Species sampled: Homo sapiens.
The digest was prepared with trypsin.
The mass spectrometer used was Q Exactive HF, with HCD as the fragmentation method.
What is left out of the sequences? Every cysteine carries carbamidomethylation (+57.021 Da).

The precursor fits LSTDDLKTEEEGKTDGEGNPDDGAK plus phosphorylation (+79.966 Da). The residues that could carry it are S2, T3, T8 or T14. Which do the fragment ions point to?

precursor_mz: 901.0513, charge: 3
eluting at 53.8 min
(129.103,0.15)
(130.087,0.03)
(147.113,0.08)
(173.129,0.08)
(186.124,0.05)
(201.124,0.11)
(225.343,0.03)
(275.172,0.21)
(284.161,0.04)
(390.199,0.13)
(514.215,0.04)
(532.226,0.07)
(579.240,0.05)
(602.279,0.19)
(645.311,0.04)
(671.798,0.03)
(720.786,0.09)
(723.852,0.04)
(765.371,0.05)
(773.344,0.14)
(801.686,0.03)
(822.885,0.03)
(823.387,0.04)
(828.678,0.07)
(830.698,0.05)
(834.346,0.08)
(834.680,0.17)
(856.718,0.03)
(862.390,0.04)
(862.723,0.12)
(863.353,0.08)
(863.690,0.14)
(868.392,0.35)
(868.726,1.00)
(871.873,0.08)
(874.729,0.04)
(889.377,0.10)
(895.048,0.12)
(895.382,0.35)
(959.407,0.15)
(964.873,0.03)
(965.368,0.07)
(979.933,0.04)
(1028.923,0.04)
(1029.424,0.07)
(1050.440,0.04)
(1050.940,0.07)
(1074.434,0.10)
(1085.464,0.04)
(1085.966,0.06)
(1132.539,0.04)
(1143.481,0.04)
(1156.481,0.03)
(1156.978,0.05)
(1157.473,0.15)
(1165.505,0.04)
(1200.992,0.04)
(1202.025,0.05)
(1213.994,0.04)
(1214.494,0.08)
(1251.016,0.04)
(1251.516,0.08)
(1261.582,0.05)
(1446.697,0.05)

Putting the modification on T14 matches y14²⁺ at 720.786, b11 at 1261.582 and b13 at 1446.697; putting it on T8 does not. T14 accounts for b5 at 532.226, y14²⁺ at 720.786 and b11 at 1261.582, which T3 cannot do. Take b5 at 532.226, y14²⁺ at 720.786 and b11 at 1261.582: this evidence fits T14 and not S2. The modification is located at T14, i.e. LSTDDLKTEEEGKT[Phospho]DGEGNPDDGAK.

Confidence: high, 99%
Fragment annotation:
- 868.726: precursor-H3PO4³⁺ M+1
- 895.382: precursor-NH3³⁺
- 868.392: precursor-H3PO4³⁺
- 275.172: y3
- 602.279: y6
- 834.680: y23³⁺ M+1
- 959.407: y10
- 1157.473: y12-H3PO4
- 129.103: y1-H2O
- 773.344: y8
- 390.199: y4
- 895.048: precursor-H2O³⁺
- 201.124: b2
- 1074.434: y11
- 720.786: y14²⁺
- 834.346: y23³⁺
- 1214.494: b22²⁺ M+1
- 863.353: b15-NH3²⁺
- 147.113: y1
- 173.129: a2
- 871.873: b15²⁺
- 1251.516: y23²⁺ M+1
- 1029.424: y19²⁺ M+1
- 1050.940: b19²⁺ M+1
- 965.368: y18²⁺ M+1
- 532.226: b5
- 1085.966: y20²⁺ M+1
- 579.240: y12-H3PO4²⁺
- 1261.582: b11
- 1446.697: b13
- 1156.978: b21²⁺ M+1
- 186.124: internal GK
- 765.371: b14-H3PO4²⁺
- 1202.025: y23-H3PO4²⁺
- 284.161: b3-H2O
- 1028.923: y19²⁺
- 1251.016: y23²⁺
- 823.387: b15-H3PO4²⁺ M+1
- 723.852: b13²⁺
- 1132.539: b10
- 514.215: b5-H2O
- 1085.464: y20²⁺
- 979.933: y19-H3PO4²⁺
- 1213.994: b22²⁺
- 645.311: b6
- 1050.440: b19²⁺
- 822.885: b15-H3PO4²⁺
- 130.087: y1-NH3
- 671.798: y14-H3PO4²⁺
- 1156.481: b21²⁺
- 964.873: y18²⁺